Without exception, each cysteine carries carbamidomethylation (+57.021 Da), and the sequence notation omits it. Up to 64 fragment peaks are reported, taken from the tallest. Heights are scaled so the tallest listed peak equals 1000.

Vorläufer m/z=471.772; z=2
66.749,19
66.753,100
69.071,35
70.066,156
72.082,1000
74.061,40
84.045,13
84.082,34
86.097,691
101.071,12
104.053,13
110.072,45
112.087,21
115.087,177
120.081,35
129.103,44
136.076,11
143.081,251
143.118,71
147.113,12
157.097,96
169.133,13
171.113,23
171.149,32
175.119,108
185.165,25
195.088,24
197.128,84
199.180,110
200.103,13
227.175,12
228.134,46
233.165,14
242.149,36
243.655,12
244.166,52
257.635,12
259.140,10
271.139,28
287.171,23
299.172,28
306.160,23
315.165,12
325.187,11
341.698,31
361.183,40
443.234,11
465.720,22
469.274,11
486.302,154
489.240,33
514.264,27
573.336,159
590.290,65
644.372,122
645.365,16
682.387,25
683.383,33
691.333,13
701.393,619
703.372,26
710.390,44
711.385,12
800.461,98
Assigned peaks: y1 (175.12) | y4 (486.30) | y5 (573.34) | y5++ (287.17) | y6 (644.37) | y7 (701.39) | y8 (800.46) | b2 (143.08) | b3 (242.15) | b4 (299.17) | y2-NH3 (259.14) | y4-NH3 (469.27) | y7-H2O (683.38) | a2 (115.09) | int. VG-CO (129.10) | int. AV-CO (143.12) | int. VG (157.10) | int. AV (171.11) | int. AVG (228.13) | int. VGAS (315.17) | imm. P (70.07) | imm. V (72.08) | imm. T (74.06) | imm. L/I (86.10) | imm. R-NH3 (112.09)
Proposed sequence: AAVGASPITR
Certainty: high, 99%
Other contenders: none in contention
Modified residues: none; Formula: C40H71N13O13; Monoisotopic mass: 941.5294 Da; Intensity explained: 78%; Bonds covered: 6 of 9; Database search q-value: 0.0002; Precursor neutral mass: 941.529 Da; Termini: one end was not made by the enzyme

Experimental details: Taxonomy: Caulobacter vibrioides. Sample details: strain: NA1000 derivative; material: cells; extract: anti-FLAG co-immunoprecipitation after formaldehyde crosslinking. The proteins were cleaved with trypsin. Spectra from Q Exactive Plus, fragmentation method HCD.